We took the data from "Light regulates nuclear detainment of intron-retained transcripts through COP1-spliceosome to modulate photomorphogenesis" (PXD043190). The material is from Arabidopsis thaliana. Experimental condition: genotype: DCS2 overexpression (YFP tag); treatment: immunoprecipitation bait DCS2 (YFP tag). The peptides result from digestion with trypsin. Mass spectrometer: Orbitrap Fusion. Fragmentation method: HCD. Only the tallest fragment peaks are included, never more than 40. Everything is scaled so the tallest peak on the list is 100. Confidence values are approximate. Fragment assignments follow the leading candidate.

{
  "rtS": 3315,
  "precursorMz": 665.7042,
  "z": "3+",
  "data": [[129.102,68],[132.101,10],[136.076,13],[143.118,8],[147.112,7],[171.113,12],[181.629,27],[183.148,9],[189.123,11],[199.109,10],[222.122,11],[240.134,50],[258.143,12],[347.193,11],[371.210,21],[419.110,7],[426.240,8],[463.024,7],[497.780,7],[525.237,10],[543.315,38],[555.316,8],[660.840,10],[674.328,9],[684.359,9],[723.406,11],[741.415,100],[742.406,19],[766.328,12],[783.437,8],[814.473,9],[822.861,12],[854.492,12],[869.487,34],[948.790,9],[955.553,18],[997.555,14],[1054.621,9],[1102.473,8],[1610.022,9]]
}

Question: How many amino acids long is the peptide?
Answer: It has 18 residues.

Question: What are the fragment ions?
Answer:
147.11 y1
347.19 y3
543.32 y5
741.42 y7
371.21 y7++
854.49 y8
955.55 y9
1054.62 y10
869.49 y16++
258.14 b2
684.36 b6
129.10 y1-H2O
723.41 y7-H2O
240.13 b2-H2O
143.12 int(VA-CO)
171.11 int(VA)
199.11 int(PT)
555.32 int(PITDK)

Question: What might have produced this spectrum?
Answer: EKPITDKEVTIPTPVAEK [near certain]